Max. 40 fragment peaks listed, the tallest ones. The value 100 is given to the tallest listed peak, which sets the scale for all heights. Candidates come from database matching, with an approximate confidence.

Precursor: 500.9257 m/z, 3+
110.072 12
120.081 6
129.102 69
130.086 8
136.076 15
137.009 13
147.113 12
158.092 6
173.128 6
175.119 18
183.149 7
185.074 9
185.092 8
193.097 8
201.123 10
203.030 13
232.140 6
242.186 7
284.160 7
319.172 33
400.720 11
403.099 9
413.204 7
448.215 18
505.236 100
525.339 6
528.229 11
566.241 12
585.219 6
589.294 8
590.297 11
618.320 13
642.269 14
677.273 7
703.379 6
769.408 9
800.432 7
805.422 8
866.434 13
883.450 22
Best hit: KIPSVEDNLGEGSR [99%]
PTMs: none
Formula: C62H105N19O24
Error: -1.8 ppm
Bonds covered: 8 of 13
Precursor neutral mass: 1499.755 Da
Order not fixed by the main ion series: K1-I2, P3-V5, E6-D7, G12-S13
Interpreted peaks: y1-NH3 = 158.092; y1 = 175.119; internal PS = 185.092; b2 = 242.186; internal PSV = 284.160; y3 = 319.172; internal PSVE = 413.204; y4 = 448.215; y5 = 505.236; b5 = 525.339; internal PSVED = 528.229; y6 = 618.320; internal PSVEDN = 642.269; b7 = 769.408; b8 = 883.450

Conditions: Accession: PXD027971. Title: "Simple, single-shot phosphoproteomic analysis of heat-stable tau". Species in the dataset: Macaca mulatta and Rattus norvegicus. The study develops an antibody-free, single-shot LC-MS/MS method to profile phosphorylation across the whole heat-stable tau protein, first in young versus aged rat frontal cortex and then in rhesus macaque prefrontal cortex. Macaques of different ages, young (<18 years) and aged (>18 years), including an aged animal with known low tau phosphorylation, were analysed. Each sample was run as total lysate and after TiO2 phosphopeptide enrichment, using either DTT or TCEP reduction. The sample: material: dorsolateral prefrontal cortex; time: 25.3 years of age; age group: aged; extract: heat-stable fraction, total lysate (unenriched). Digestion protease: trypsin. Spectra were acquired on Q Exactive.